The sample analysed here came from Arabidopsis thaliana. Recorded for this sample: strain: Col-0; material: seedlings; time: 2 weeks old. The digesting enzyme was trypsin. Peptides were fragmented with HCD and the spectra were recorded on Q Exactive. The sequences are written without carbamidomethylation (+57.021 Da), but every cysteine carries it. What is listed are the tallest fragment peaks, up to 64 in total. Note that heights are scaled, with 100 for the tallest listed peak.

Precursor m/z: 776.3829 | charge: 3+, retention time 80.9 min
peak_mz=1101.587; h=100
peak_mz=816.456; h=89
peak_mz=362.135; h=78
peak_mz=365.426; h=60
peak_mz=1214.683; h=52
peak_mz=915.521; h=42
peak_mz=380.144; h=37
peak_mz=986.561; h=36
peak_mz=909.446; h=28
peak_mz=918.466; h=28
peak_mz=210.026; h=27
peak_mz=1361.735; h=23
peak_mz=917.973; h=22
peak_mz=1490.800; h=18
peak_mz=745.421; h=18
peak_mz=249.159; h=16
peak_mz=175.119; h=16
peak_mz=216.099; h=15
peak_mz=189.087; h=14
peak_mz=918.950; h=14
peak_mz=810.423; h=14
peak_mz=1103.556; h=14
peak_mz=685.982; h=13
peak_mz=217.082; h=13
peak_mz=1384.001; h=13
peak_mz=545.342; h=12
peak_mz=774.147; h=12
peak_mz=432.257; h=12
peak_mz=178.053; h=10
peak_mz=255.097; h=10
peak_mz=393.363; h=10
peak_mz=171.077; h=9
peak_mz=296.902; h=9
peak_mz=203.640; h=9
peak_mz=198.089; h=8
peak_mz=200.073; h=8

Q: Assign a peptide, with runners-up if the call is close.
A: DTYLNTEEFIDAVAAELKER [99%]

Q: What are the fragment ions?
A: 175.119 is y1, 432.257 is y3, 545.342 is y4, 745.421 is y6, 816.456 is y7, 915.521 is y8, 986.561 is y9, 1101.587 is y10, 1214.683 is y11, 1361.735 is y12, 1490.800 is y13, 810.423 is y14 2+, 917.973 is y16 2+, 217.082 is b2, 380.144 is b3, 909.446 is y16-NH3 2+, 362.135 is b3-H2O, 189.087 is a2, 198.089 is internal NT-H2O, 216.099 is internal NT

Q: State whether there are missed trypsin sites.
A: Missed sites: 1, after K18.

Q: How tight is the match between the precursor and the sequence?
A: Computed m/z 776.3849, giving -2.6 ppm error.